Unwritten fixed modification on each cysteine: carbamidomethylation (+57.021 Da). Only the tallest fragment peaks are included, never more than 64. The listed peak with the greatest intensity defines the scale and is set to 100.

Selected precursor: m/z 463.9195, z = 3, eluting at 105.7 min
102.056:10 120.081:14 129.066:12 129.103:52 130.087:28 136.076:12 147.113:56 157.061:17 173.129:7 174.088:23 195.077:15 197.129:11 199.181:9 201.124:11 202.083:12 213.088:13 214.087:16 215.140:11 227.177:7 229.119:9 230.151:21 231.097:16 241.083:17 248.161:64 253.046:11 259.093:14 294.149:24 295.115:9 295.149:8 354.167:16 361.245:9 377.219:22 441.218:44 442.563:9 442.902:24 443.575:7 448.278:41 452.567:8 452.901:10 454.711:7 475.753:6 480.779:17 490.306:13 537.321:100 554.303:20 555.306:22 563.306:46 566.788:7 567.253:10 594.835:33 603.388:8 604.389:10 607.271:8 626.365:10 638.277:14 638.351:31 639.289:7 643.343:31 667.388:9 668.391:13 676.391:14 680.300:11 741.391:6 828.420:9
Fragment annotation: 129.066 = internal-GA, 129.103 = y1-H2O, 130.087 = y1-NH3, 147.113 = y1, 173.129 = internal-SI-CO, 174.088 = a2, 197.129 = internal-IT-H2O, 201.124 = internal-SI, 202.083 = b2, 215.140 = internal-IT, 229.119 = internal-DI, 230.151 = y2-H2O, 248.161 = y2, 361.245 = y3, 448.278 = y4, 480.779 = y9++, 537.321 = y10++, 563.306 = y5, 594.835 = y11++, 638.351 = y12++, 676.391 = y6
ID: NSDIRGALDSITK (prob. 0.99)
Calculated monoisotopic mass: 1388.7260 Da
Mass error: +7.7 ppm
Matched intensity: 51%
Bond coverage: 10 of 12
From protein: Laminin subunit beta-1 (LAMB1, P07942)

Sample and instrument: In terms of species, the sample is from Homo sapiens. Sample details: material: colorectal tissue, microdissected cells (FFPE); clinical group: adenoma. Peptides were generated by digestion with trypsin. Fragmentation was done with HCD.